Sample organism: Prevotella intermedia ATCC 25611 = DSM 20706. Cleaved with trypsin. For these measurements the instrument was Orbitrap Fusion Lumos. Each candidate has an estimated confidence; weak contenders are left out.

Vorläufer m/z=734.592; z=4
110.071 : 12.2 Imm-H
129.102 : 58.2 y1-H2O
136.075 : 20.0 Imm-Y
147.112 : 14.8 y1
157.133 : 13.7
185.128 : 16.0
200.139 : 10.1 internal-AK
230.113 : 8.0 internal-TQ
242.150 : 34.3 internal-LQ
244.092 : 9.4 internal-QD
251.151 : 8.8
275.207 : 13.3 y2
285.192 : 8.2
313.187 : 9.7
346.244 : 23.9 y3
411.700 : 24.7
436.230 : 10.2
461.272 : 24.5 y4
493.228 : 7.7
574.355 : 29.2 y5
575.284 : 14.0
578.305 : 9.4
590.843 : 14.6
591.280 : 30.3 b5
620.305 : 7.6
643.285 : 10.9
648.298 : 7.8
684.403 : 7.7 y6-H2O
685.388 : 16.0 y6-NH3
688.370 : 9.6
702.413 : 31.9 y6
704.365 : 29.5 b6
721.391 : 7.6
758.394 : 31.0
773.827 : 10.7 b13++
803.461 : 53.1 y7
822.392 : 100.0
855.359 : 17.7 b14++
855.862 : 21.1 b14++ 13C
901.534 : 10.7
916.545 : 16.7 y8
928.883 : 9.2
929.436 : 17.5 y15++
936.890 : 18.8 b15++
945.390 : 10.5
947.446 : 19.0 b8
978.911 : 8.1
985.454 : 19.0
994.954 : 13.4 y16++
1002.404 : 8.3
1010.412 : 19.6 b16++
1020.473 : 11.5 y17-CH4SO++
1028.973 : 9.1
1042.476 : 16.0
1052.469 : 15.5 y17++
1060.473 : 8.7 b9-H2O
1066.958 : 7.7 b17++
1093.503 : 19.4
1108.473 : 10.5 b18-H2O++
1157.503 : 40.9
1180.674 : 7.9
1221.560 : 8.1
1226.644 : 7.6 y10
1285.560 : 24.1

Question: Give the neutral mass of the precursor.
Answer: Neutral mass: 2934.339 Da; formula: (m/z − 1.00728) × 4.

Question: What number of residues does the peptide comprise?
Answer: It has 24 residues.

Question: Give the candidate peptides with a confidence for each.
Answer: KVM(+15.99)SELQDMDESHYYM(+15.99)ITQLDAKK (99%)

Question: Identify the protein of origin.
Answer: Biopolymer transport protein ExbD/TolR (CLI71_07615, A0A0H5B023), residues 185 to 208; the same sequence is also encoded elsewhere (other genes: 1).

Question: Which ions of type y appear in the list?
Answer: y1, y2, y3, y4, y5, y6, y7, y8, y10, y15, y16 and y17.

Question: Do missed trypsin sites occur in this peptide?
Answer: Missed cleavage count: 2; located after K1 and K23.

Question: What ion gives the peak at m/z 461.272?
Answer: The ion y4 accounts for m/z 461.272: the last 4 residues (DAKK), charge 1+.